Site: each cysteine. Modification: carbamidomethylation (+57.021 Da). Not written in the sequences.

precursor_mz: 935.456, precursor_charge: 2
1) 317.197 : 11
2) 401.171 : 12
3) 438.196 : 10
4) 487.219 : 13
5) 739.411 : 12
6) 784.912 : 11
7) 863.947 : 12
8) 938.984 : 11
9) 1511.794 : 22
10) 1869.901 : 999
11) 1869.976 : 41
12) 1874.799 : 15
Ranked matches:
* GEDGKPVFDADALTHAAR - fairly confident, 90%
Modifications: none
Molecular formula: C80H124N24O28
Theoretical neutral mass: 1868.9017 Da
Intensity explained: 91%
Cleavages seen: 5 of 17
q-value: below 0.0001
Organism: Akkermansia muciniphila
Residues whose order the peaks leave open: G1-D3, P6-D11, A12-H15, A16-R18
Fragment matches:
1869.901 → parent
1511.794 → y_14
487.219 → b_5
739.411 → y_7
784.912 → y_15++
317.197 → y_3

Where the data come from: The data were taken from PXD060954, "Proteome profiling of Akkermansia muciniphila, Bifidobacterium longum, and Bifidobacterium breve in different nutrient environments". The sample analysed here came from Akkermansia muciniphila ATCC BAA-835. Experimental condition: strain: ATCC BAA-835; treatment: monoculture; medium: BHI base medium; material: cell pellet; time: 24 h. For digestion, trypsin was used. Mass spectrometer: timsTOF Pro.